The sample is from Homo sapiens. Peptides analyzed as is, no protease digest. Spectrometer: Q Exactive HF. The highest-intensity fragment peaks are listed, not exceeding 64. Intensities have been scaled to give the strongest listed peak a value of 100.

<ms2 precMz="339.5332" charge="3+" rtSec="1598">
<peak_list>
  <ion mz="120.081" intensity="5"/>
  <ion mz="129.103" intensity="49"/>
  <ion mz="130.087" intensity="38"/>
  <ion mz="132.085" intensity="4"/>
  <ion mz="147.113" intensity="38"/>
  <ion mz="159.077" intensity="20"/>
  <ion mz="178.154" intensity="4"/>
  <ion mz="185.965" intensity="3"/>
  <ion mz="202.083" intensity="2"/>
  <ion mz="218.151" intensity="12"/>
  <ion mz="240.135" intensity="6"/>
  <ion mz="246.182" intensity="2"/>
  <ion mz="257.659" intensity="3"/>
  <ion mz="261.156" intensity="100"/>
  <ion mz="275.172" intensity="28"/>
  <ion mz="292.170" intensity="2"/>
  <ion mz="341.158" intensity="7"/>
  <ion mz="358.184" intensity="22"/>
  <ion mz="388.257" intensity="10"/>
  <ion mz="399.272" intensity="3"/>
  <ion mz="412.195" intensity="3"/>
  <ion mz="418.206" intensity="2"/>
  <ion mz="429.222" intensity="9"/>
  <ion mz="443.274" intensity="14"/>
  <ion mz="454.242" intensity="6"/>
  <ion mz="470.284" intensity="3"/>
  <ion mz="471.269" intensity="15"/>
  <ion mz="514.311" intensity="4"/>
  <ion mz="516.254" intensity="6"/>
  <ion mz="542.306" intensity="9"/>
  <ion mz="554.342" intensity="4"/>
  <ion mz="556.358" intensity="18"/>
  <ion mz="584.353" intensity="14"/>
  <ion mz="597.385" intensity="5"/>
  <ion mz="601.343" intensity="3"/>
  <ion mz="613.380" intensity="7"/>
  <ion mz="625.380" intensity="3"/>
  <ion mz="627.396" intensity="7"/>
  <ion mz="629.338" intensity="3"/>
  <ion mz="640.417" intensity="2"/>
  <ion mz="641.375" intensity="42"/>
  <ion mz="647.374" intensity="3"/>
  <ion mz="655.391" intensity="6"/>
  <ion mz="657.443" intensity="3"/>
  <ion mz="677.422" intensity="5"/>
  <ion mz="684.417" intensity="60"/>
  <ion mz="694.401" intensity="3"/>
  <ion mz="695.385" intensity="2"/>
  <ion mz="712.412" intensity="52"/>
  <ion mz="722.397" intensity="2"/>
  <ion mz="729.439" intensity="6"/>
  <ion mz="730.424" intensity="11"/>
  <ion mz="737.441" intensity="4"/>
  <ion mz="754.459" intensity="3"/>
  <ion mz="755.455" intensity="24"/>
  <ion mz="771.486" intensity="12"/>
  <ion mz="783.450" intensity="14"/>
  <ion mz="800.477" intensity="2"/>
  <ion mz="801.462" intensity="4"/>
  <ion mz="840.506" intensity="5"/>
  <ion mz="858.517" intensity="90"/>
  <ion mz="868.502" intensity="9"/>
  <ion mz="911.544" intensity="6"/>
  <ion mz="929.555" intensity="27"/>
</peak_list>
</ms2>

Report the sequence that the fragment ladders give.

The precursor appears at m/z 339.5332 with charge 3+; its neutral mass is 1015.578 Da.

y ions in order from the C-terminus, measured from water plus a proton (19.018):
y1 147.113: +128.095 = K
y2 218.151: +71.038 = A
y3 275.172: +57.021 = G
y4 388.257: +113.085 = L/I
y6 657.443: +269.186 = a gap that may be L/I + R (this step gives no order)
y7 771.486: +114.043 = N
y8 858.517: +87.031 = S
y9 929.555: +71.038 = A
Final y -> MH+: 87.03 = S

b ions: N-terminus first, starting mass one proton (1.007):
b2 159.077: +158.070 = a gap that may be A + S, or G + T (this step gives no order)
b? 516.254: +357.177 = an unassigned stretch
b? 629.338: +113.084 = L/I

Between the cleavages of b 516.254 and y 657.443, by the precursor mass: 156.10 = R

matched_peptide = SASNRIIGAK; calculated_mass = 1015.577 Da. These steps cannot tell L from I.

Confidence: 99%
Peak identities:
* 147.113 = y1
* 218.151 = y2
* 275.172 = y3
* 388.257 = y4
* 657.443 = y6
* 771.486 = y7
* 858.517 = y8
* 929.555 = y9
* 159.077 = b2
* 516.254 = b5
* 629.338 = b6
* 129.103 = y1-H2O
* 130.087 = y1-NH3
* 640.417 = y6-NH3
* 754.459 = y7-NH3
* 840.506 = y8-H2O
* 911.544 = y9-H2O
* 601.343 = a6
* 358.184 = internal SNR
* 429.222 = internal ASNR
* 471.269 = internal SNRI